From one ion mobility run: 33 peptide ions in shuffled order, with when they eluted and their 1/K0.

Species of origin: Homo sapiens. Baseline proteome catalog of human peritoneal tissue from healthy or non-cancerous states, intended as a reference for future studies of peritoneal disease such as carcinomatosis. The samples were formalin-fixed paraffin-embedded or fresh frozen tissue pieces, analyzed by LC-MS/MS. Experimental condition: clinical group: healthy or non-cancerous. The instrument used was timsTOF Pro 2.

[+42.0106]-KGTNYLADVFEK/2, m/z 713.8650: 62.5 min, 1/K0 1.029
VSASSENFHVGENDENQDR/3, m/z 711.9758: 18.2 min, 1/K0 0.869
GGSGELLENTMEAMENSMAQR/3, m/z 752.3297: 78.9 min, 1/K0 0.983
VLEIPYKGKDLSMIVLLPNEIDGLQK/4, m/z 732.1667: 74.1 min, 1/K0 0.888
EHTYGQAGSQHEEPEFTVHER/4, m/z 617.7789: 15.8 min, 1/K0 0.920
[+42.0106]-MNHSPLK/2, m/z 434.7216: 16.9 min, 1/K0 0.802
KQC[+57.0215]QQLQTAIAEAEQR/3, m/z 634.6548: 36.2 min, 1/K0 0.902
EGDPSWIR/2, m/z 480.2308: 28.2 min, 1/K0 0.795
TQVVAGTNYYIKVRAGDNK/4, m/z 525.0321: 25.7 min, 1/K0 0.832
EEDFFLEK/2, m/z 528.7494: 47.3 min, 1/K0 0.860
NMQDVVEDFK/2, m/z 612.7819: 51.3 min, 1/K0 0.923
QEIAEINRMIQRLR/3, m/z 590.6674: 54.3 min, 1/K0 0.850
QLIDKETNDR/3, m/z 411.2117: 6.8 min, 1/K0 0.757
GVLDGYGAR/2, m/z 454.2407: 17.4 min, 1/K0 0.805
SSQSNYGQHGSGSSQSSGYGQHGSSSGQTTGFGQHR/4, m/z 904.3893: 8.7 min, 1/K0 1.052
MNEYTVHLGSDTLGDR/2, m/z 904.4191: 38.4 min, 1/K0 1.113
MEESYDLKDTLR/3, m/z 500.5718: 33.4 min, 1/K0 0.839
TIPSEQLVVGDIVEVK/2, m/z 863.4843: 64.4 min, 1/K0 1.087
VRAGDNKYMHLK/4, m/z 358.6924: 8.6 min, 1/K0 0.722
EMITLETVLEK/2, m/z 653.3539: 66.8 min, 1/K0 0.962
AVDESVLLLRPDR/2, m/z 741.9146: 44.4 min, 1/K0 1.050
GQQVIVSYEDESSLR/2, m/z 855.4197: 39.0 min, 1/K0 1.050
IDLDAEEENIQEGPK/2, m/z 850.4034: 41.7 min, 1/K0 1.061
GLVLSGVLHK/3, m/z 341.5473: 36.4 min, 1/K0 0.719
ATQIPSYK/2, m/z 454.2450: 16.2 min, 1/K0 0.797
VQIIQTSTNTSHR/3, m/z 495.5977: 12.5 min, 1/K0 0.823
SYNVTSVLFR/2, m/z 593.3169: 59.7 min, 1/K0 0.919
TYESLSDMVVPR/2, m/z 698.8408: 53.0 min, 1/K0 0.969
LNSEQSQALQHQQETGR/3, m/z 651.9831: 9.9 min, 1/K0 0.891
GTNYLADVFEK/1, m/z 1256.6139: 61.1 min, 1/K0 1.536
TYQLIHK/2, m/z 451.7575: 12.8 min, 1/K0 0.803
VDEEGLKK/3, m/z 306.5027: 4.9 min, 1/K0 0.700
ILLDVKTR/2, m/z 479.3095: 22.4 min, 1/K0 0.875